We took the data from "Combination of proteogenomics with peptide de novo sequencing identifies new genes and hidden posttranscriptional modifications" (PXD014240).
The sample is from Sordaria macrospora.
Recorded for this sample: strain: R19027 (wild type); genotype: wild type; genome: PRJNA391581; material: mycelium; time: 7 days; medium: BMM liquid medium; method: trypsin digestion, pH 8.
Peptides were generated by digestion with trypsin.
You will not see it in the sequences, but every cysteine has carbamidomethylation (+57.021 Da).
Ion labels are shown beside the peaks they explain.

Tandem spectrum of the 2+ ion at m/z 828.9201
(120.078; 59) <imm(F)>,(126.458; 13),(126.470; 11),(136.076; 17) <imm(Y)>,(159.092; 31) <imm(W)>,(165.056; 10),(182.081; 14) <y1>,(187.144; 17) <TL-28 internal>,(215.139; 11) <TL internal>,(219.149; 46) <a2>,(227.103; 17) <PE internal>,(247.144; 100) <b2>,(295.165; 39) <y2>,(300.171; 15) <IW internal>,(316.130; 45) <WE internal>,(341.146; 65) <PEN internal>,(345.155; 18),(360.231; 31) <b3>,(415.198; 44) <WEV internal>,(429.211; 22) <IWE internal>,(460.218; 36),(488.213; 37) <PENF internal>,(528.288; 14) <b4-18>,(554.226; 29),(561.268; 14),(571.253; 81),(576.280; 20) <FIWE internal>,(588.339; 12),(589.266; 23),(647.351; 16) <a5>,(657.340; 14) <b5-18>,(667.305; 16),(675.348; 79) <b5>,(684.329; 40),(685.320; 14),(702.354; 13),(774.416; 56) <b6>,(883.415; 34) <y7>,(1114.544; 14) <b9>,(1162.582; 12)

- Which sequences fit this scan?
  {"VFIWEVPENFTLY": "99%"}

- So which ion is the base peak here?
  Identity of m/z 247.144: b2 - the first 2 residues (VF), charge 1+.

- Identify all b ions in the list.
  b2, b3, b5, b6 and b9.

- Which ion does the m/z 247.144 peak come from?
  m/z 247.144 = b2; the first 2 residues (VF), charge 1+.

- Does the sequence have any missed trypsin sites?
  No missed sites.